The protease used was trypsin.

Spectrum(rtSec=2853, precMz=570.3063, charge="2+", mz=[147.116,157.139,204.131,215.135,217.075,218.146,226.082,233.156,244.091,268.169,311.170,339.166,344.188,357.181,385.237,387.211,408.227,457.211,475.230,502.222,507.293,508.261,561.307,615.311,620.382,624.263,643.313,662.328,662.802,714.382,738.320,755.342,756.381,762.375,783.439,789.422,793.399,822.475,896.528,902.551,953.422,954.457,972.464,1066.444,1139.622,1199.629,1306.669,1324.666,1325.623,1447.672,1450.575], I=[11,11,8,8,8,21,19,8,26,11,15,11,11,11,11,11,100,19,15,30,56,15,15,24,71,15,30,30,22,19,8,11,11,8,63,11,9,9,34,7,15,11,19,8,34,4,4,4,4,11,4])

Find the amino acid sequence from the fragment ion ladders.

Charge 2+ and m/z 570.3063 put the neutral mass of the precursor at 1138.598 Da.

Reading from the C-terminal end, the y series starts at water plus a proton (19.018):
y2 204.131: +185.113 = a gap that fits G + K (order open)
y4 408.227: +204.096 = a gap that fits F + G (order open)
y5 507.293: +99.066 = V
y6 620.382: +113.089 = L/I
y7 783.439: +163.057 = Y
y8 896.528: +113.089 = L/I
How far from the last y ion to MH+? 243.08 = a gap that fits D + Q, or E + N (order open)

b ions: N-terminus first, starting mass one proton (1.007):
b2 244.091: +243.084 = a gap that fits D + Q, or E + N, or G + W (order open)
b3 357.181: +113.090 = L/I
b(n) 789.422: +432.241 = a stretch that the mass alone does not identify
Taking water and the last b ion from MH+ leaves 332.17 = a stretch that the mass alone does not identify

From b 789.422, y 408.227 and the neutral mass: 57.04 = G
From b 789.422, y 204.131 and the neutral mass: 147.06 = F

The steps fix <gap 243.084>LYLVGF<gap 185.113>, where a mass stands for residues that they leave open. Read L as L or I.

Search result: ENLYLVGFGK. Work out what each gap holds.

- EN: calculated 243.086, observed 243.084
- GK: calculated 185.116, observed 185.113
Total: 1138.602 Da calculated, 1138.598 Da from the precursor.

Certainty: secure, 99%
Fragment matches: y2 (204.131), b2-H2O (226.082), b2 (244.091), b3-H2O (339.166), b3 (357.181), y4 (408.227), b4-H2O (502.222), y5 (507.293), p-H2O^2 (561.307), b5-H2O (615.311), y6 (620.382), b6-H2O (714.382), y7 (783.439), b7 (789.422), y8 (896.528)